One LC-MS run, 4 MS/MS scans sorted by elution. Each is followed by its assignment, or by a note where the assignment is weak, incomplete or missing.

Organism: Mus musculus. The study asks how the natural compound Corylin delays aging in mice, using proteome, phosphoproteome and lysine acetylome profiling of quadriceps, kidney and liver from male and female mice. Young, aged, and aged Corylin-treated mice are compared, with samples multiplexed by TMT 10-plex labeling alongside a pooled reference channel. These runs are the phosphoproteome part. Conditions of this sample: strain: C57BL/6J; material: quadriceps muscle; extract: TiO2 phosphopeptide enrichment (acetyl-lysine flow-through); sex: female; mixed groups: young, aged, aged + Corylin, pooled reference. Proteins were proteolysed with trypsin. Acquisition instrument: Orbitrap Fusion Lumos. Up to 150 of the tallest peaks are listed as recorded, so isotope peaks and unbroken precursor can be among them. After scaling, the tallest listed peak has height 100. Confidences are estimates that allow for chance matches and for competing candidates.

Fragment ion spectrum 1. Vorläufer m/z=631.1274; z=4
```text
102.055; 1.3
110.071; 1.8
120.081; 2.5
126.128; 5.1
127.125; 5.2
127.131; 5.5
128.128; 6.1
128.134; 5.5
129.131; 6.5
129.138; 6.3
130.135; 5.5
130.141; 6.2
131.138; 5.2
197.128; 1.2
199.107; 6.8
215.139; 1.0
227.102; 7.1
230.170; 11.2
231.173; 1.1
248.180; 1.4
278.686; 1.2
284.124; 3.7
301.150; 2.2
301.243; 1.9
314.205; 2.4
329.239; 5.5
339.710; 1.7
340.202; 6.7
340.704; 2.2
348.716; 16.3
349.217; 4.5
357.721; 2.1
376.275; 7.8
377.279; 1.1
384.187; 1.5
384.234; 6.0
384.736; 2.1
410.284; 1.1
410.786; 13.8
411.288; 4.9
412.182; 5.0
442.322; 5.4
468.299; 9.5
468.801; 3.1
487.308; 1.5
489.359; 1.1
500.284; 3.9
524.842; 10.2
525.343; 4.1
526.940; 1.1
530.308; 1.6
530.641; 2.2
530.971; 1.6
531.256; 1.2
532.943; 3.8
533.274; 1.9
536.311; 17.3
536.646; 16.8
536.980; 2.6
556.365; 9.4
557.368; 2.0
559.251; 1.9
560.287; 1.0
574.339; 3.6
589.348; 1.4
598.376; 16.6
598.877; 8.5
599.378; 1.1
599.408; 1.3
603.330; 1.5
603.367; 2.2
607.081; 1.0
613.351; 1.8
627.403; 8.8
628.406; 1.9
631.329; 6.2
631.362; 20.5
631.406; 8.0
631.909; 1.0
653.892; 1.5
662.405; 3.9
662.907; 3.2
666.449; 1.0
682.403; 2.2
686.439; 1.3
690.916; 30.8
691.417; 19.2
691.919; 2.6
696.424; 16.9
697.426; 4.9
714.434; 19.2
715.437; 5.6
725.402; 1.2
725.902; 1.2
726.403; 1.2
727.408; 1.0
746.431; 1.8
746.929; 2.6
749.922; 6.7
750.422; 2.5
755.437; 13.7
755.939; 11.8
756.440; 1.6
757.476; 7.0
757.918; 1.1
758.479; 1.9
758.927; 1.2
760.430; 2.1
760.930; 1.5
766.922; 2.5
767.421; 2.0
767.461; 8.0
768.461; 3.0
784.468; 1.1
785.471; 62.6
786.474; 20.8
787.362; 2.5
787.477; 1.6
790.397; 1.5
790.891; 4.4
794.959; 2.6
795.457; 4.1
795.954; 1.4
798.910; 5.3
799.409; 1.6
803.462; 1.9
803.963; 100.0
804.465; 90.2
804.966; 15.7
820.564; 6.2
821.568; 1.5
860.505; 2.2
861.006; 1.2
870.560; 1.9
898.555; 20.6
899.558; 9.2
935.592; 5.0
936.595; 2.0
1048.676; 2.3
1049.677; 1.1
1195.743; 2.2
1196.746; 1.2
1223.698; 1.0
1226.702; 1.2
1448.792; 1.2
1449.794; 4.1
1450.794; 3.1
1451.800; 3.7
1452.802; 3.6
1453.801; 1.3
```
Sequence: [TMT6plex]-VLNASAIPEGQYIDSK[TMT6plex]K[TMT6plex] as its M+1 isotope [0.90]
Peaks accounted for:
- immonium E, 102.055
- reporter, 126.128
- reporter, 127.125
- reporter, 127.131
- reporter, 128.128
- reporter, 128.134
- reporter, 129.131
- reporter, 129.138
- reporter, 130.135
- reporter, 130.141
- reporter, 131.138
- whole tag, 230.170
- whole tag+i, 231.173
- int PEG, 284.124
- a1, 301.243
- b1, 329.239
- y1, 376.275
- y1+i, 377.279
- y3²⁺, 410.786
- y3²⁺+i, 411.288
- int PEGQ, 412.182
- b2, 442.322
- y4²⁺, 468.299
- y4²⁺+i, 468.801
- y5²⁺, 524.842
- y5²⁺+i, 525.343
- b3, 556.365
- b3+i, 557.368
- a4, 599.408
- b4, 627.403
- b4+i, 628.406
- a5, 686.439
- b5-H2O, 696.424
- b5-H2O+i, 697.426
- b5, 714.434
- b5+i, 715.437
- a6, 757.476
- a6+i, 758.479
- b6-H2O, 767.461
- b6-H2O+i, 768.461
- b6, 785.471
- b6+i, 786.474
- b6+2i, 787.477
- y3, 820.564
- y3+i, 821.568
- a7, 870.560
- b7, 898.555
- b7+i, 899.558
- y4, 935.592
- y4+i, 936.595
- y5, 1048.676
- y5+i, 1049.677

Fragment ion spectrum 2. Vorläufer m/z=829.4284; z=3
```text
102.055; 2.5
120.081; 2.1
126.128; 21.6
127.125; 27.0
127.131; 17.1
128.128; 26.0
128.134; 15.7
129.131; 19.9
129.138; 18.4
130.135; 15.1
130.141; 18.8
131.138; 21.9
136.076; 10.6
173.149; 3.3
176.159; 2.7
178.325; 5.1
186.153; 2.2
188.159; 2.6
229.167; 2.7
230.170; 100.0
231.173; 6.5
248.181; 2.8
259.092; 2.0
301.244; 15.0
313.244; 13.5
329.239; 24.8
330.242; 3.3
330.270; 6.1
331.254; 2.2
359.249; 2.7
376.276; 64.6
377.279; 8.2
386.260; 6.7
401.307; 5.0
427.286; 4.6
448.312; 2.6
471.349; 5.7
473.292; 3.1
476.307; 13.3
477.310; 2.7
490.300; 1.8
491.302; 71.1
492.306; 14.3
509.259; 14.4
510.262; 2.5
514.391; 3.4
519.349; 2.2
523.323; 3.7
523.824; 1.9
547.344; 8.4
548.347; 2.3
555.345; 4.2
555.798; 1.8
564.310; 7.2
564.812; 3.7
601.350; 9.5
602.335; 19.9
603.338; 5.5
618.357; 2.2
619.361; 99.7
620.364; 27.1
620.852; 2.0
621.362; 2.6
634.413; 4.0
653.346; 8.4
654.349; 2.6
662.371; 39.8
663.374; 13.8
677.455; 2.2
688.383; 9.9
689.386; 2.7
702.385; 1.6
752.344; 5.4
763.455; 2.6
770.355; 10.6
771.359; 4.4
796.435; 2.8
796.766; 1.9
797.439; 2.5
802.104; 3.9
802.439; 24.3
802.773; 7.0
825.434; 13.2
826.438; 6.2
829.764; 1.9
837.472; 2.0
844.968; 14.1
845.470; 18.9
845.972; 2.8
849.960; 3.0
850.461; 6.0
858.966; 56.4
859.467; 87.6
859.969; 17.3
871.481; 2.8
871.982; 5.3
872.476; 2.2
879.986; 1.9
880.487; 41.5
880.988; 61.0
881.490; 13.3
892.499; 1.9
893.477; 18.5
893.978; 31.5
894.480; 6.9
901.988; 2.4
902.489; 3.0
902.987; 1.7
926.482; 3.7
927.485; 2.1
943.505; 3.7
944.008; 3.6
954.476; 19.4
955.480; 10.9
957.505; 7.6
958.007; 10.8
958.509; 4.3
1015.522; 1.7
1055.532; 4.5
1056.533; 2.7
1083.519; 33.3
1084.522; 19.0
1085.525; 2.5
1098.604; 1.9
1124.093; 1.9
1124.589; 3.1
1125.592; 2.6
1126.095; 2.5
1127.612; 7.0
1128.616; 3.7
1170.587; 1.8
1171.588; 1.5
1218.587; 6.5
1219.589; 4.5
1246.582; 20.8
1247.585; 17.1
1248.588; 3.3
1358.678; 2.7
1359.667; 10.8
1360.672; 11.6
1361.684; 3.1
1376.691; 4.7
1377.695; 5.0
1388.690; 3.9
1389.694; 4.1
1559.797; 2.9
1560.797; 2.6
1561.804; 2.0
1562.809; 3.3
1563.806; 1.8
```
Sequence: [TMT6plex]-VFADYEEYIK[TMT6plex]C[Trioxidation]QDK[TMT6plex] [0.90]
Peaks accounted for:
- immonium E, 102.055
- immonium F, 120.081
- reporter, 126.128
- reporter, 127.125
- reporter, 127.131
- reporter, 128.128
- reporter, 128.134
- reporter, 129.131
- reporter, 129.138
- reporter, 130.135
- reporter, 130.141
- reporter, 131.138
- immonium Y, 136.076
- whole tag, 230.170
- whole tag+i, 231.173
- int EE, 259.092
- a1, 301.244
- b1, 329.239
- b1+i, 330.242
- y1-NH3, 359.249
- y1, 376.276
- y1+i, 377.279
- a2, 448.312
- int IK[TMT6plex], 471.349
- y2-H2O, 473.292
- b2, 476.307
- b2+i, 477.310
- y2, 491.302
- y2+i, 492.306
- int K[TMT6plex]C[Trioxidation], 509.259
- int K[TMT6plex]C[Trioxidation]+i, 510.262
- a3, 519.349
- b3, 547.344
- b3+i, 548.347
- y5-NH3²⁺, 555.798
- y5²⁺, 564.310
- y5²⁺+i, 564.812
- y3-H2O, 601.350
- y3-NH3, 602.335
- y3-NH3+i, 603.338
- y3, 619.361
- y3+i, 620.364
- y6²⁺, 620.852
- y3+2i, 621.362
- int YIK[TMT6plex], 634.413
- b4, 662.371
- b4+i, 663.374
- y7²⁺, 702.385
- y4-H2O, 752.344
- int EYIK[TMT6plex], 763.455
- y4, 770.355
- y4+i, 771.359
- a5, 797.439
- b5, 825.434
- b5+i, 826.438
- b10-H2O²⁺, 849.960
- b10-H2O²⁺+i, 850.461
- b10²⁺, 858.966
- b10²⁺+i, 859.467
- b10²⁺+2i, 859.969
- a6, 926.482
- a6+i, 927.485
- b6, 954.476
- b6+i, 955.480
- b7, 1083.519
- b7+i, 1084.522
- b7+2i, 1085.525
- y5, 1127.612
- y5+i, 1128.616
- a8, 1218.587
- a8+i, 1219.589
- b8, 1246.582
- b8+i, 1247.585
- b8+2i, 1248.588
- b9, 1359.667
- b9+i, 1360.672
- b9+2i, 1361.684

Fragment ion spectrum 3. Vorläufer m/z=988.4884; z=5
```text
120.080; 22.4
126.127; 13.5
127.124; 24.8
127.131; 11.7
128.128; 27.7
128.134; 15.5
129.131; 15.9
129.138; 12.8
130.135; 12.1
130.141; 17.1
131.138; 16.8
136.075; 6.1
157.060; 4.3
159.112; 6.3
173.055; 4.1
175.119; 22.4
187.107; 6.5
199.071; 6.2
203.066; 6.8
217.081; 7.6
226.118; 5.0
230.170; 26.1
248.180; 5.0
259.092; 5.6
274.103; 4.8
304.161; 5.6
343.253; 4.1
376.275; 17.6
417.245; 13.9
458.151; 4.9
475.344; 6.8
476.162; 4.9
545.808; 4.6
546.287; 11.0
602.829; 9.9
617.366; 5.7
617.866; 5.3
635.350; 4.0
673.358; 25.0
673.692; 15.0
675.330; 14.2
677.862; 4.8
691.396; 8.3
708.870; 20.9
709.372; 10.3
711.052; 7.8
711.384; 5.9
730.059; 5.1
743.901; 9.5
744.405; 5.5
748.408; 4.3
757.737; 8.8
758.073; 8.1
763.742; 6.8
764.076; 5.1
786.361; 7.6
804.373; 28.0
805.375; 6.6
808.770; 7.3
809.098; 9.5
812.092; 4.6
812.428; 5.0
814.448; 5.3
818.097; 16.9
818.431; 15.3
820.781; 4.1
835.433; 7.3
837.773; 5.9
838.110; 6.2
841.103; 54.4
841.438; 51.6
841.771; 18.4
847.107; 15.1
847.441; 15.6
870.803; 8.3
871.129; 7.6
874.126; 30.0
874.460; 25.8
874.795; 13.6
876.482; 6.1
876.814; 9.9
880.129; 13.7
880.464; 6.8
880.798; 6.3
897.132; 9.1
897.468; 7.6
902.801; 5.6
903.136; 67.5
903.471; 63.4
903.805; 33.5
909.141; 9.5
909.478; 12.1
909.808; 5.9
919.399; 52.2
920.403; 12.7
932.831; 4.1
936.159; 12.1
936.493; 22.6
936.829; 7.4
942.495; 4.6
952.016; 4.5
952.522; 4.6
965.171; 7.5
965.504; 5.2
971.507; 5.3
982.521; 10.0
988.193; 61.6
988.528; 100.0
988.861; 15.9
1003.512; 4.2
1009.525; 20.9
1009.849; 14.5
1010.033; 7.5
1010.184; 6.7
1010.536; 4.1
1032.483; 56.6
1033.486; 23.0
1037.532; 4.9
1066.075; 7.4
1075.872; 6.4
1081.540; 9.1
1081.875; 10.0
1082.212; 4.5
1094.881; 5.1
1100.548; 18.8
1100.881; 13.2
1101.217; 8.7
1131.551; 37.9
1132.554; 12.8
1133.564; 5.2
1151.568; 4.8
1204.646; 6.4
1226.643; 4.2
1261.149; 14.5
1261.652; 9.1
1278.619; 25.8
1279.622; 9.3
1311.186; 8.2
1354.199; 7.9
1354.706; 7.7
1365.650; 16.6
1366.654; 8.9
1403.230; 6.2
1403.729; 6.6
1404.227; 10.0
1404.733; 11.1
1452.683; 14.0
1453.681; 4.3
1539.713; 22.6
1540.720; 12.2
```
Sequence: [TMT6plex]-LY[Phospho]FK[TMT6plex]NPDK[TMT6plex]EDLGTYSVSVSDTDGVSSSFVLDEEELER as its M+1 isotope [0.50]; or [TMT6plex]-LY[Phospho]FK[TMT6plex]NPDK[TMT6plex]EDIGTYSVSVSDTDGVSSSFVLDEEELER as its M+1 isotope [0.50]
Peaks accounted for (best match):
- immonium F, 120.080
- reporter, 126.127
- reporter, 127.124
- reporter, 127.131
- reporter, 128.128
- reporter, 128.134
- reporter, 129.131
- reporter, 129.138
- reporter, 130.135
- reporter, 130.141
- reporter, 131.138
- immonium Y, 136.075
- int SV-CO, 159.112
- int DG, 173.055
- y1, 175.119
- int SV, 187.107
- int DT-H2O, 199.071
- int SD, 203.066
- int DT, 217.081
- whole tag, 230.170
- int EE, 259.092
- int TDG, 274.103
- y2, 304.161
- b1, 343.253
- y3, 417.245
- b4²⁺, 545.808
- y4, 546.287
- b5²⁺, 602.829
- b10³⁺, 673.358
- b10³⁺+i, 673.692
- y5, 675.330
- b7²⁺, 708.870
- b7²⁺+i, 709.372
- b11³⁺, 711.052
- b11³⁺+i, 711.384
- b12³⁺, 730.059
- b13³⁺, 763.742
- b13³⁺+i, 764.076
- y6-H2O, 786.361
- y6, 804.373
- y6+i, 805.375
- b14³⁺, 818.097
- b14³⁺+i, 818.431
- b15³⁺, 847.107
- b15³⁺+i, 847.441
- b16³⁺, 880.129
- b16³⁺+i, 880.464
- b16³⁺+2i, 880.798
- b17³⁺, 909.141
- b17³⁺+i, 909.478
- b17³⁺+2i, 909.808
- y7, 919.399
- y7+i, 920.403
- b9²⁺, 952.016
- b9²⁺+i, 952.522
- b10²⁺, 1009.525
- b10²⁺+i, 1010.033
- b10²⁺+2i, 1010.536
- y8, 1032.483
- y8+i, 1033.486
- b11²⁺, 1066.075
- b22³⁺, 1081.540
- b22³⁺+i, 1081.875
- b22³⁺+2i, 1082.212
- b23³⁺, 1100.548
- b23³⁺+i, 1100.881
- b23³⁺+2i, 1101.217
- y9, 1131.551
- y9+i, 1132.554
- y9+2i, 1133.564
- b5, 1204.646
- b14²⁺, 1226.643
- b15-H2O²⁺, 1261.149
- b15-H2O²⁺+i, 1261.652
- y10, 1278.619
- y10+i, 1279.622
- b16-NH3²⁺, 1311.186
- b17-H2O²⁺, 1354.199
- b17-H2O²⁺+i, 1354.706
- y11, 1365.650
- y11+i, 1366.654
- y12, 1452.683
- y12+i, 1453.681
- y13, 1539.713
- y13+i, 1540.720

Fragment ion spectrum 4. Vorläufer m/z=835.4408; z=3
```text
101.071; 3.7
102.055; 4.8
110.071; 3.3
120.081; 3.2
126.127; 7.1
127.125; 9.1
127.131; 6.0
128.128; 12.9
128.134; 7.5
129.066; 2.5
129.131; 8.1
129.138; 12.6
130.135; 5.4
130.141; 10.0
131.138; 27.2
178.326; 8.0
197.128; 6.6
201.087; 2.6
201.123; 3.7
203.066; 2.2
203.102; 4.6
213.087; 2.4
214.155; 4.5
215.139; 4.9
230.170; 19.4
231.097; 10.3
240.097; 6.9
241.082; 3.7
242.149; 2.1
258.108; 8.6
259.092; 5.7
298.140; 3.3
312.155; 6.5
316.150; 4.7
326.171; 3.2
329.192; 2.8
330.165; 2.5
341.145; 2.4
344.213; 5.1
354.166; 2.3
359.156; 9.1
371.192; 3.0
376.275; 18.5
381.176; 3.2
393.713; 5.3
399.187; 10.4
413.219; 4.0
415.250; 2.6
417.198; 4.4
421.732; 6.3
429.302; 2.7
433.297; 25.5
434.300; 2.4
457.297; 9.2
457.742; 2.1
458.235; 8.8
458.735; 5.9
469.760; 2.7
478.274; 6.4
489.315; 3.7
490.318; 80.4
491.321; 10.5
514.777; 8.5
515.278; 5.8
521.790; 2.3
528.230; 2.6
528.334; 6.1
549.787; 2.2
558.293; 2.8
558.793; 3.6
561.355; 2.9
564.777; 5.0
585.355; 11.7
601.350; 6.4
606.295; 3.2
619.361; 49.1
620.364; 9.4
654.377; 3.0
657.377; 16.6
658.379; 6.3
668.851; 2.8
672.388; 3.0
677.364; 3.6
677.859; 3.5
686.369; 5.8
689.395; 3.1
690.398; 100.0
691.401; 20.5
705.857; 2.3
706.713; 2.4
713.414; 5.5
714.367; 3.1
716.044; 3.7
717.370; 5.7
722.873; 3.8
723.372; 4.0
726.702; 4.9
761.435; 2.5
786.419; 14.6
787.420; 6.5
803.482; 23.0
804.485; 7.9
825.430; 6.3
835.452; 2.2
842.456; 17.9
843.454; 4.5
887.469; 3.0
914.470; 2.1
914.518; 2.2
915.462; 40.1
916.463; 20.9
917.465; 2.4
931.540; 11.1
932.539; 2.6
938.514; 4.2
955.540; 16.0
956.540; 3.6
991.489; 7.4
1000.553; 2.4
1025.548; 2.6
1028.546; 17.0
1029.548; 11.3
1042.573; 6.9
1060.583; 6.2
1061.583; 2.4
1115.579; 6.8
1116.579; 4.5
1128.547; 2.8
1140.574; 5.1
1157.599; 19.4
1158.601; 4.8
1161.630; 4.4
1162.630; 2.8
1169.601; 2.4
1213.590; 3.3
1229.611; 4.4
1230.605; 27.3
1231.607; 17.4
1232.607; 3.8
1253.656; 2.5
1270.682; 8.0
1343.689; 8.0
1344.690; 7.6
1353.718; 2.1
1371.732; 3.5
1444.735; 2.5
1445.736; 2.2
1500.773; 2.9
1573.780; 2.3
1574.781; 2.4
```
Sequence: [TMT6plex]-NLQQEISDWTEQIAEGGK[TMT6plex] [0.75]
Peaks accounted for:
- immonium Q, 101.071
- immonium E, 102.055
- reporter, 126.127
- reporter, 127.125
- reporter, 127.131
- reporter, 128.128
- reporter, 128.134
- reporter, 129.131
- reporter, 129.138
- reporter, 130.135
- reporter, 130.141
- reporter, 131.138
- int AE, 201.087
- int IS, 201.123
- int SD, 203.066
- int TE-CO, 203.102
- int TE-H2O, 213.087
- int LQ-CO, 214.155
- whole tag, 230.170
- int TE, 231.097
- int QE-H2O, 240.097
- int LQ, 242.149
- int QE, 258.108
- int ISD-H2O, 298.140
- int EIS-H2O, 312.155
- int ISD, 316.150
- int EIS, 330.165
- int TEQ-H2O, 341.145
- b1, 344.213
- int TEQ, 359.156
- int QEI, 371.192
- y1, 376.275
- a2, 429.302
- y2, 433.297
- y2+i, 434.300
- b2, 457.297
- y3, 490.318
- y3+i, 491.321
- y8-H2O²⁺, 521.790
- b3, 585.355
- y4-H2O, 601.350
- y4, 619.361
- y4+i, 620.364
- y5-H2O, 672.388
- y5, 690.398
- y5+i, 691.401
- b4, 713.414
- y11-H2O²⁺, 722.873
- y11-H2O²⁺+i, 723.372
- y6, 803.482
- y6+i, 804.485
- b5-NH3, 825.430
- b5, 842.456
- b5+i, 843.454
- y7-NH3, 914.518
- y7, 931.540
- y7+i, 932.539
- b6-NH3, 938.514
- b6, 955.540
- b6+i, 956.540
- b7-NH3, 1025.548
- b7, 1042.573
- y8, 1060.583
- y8+i, 1061.583
- b8-NH3, 1140.574
- b8, 1157.599
- b8+i, 1158.601
- y9, 1161.630
- y9+i, 1162.630
- b9, 1343.689
- b9+i, 1344.690
- b10, 1444.735
- b10+i, 1445.736
- b11, 1573.780
- b11+i, 1574.781